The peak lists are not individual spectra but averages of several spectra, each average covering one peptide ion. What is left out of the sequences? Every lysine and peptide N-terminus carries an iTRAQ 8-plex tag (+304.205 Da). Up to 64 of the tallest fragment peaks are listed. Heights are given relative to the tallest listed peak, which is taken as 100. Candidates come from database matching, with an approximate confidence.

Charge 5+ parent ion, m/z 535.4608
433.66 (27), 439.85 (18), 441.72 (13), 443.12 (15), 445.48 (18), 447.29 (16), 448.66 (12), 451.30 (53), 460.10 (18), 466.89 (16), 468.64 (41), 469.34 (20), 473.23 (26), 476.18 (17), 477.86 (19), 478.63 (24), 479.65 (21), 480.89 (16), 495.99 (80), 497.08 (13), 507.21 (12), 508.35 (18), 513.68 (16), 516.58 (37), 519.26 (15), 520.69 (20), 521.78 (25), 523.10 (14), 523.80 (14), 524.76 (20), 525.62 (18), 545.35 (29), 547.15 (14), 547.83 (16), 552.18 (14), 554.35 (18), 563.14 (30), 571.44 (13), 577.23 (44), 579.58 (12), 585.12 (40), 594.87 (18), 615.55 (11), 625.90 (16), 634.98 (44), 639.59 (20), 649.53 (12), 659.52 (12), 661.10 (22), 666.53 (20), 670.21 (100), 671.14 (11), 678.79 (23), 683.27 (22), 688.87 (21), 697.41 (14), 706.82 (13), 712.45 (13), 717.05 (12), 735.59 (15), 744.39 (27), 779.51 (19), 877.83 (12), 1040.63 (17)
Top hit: YAADEDAFFADYAEAHMK (98%)
Modifications: only the fixed ones
Bond coverage: 6 of 17
Peak labels: {"y1": 451.30, "y6++": 495.99, "y7++": 577.23, "y8++": 634.98, "y9++": 670.21, "b7": 1040.63}

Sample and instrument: organism=Arabidopsis thaliana. MS/MS fragmentation: CID. Fragment tolerance: 0.5 m/z.